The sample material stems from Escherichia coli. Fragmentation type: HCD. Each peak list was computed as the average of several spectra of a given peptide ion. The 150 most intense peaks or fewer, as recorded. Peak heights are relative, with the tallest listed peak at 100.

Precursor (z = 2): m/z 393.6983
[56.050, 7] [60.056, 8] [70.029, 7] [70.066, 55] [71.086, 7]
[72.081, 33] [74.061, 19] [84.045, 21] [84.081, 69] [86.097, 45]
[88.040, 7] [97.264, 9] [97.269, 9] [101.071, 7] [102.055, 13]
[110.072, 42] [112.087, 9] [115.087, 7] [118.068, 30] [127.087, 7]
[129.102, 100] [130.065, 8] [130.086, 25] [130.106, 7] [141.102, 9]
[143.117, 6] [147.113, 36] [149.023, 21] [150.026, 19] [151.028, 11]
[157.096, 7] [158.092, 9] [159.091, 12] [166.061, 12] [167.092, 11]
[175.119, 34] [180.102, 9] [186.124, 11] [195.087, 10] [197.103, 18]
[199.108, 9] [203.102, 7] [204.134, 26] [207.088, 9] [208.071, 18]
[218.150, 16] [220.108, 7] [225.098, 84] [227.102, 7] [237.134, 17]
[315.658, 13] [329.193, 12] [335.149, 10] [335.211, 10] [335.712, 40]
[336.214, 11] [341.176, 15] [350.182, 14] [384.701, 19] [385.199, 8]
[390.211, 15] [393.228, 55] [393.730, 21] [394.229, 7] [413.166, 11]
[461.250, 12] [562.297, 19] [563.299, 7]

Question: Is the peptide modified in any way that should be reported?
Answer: The answer is no.

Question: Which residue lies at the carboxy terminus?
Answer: Residue: lysine (K).

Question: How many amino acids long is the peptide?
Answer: Peptide length = 7 residues.

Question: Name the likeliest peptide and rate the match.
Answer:
#1 SHTAWGK: 99%

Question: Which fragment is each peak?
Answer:
| m/z | ion |
|---|---|
| 74.061 | immonium T |
| 84.081 | immonium K-NH3 |
| 110.072 | immonium H |
| 129.102 | y1-H2O |
| 130.086 | y1-NH3 |
| 130.106 | y1-H2O M+1 |
| 147.113 | y1 |
| 159.091 | immonium W |
| 186.124 | y2-H2O |
| 197.103 | a2 |
| 204.134 | y2 |
| 207.088 | b2-H2O |
| 225.098 | b2 |
| 341.176 | y6-H2O^2+ |
| 350.182 | y6^2+ |
| 390.211 | y3 |
| 461.250 | y4 |
| 562.297 | y5 |
| 563.299 | y5 M+1 |

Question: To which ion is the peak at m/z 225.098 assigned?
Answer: The peak at m/z 225.098 belongs to b2, i.e. the first 2 residues (SH), charge 1+.

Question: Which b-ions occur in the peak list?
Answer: b2.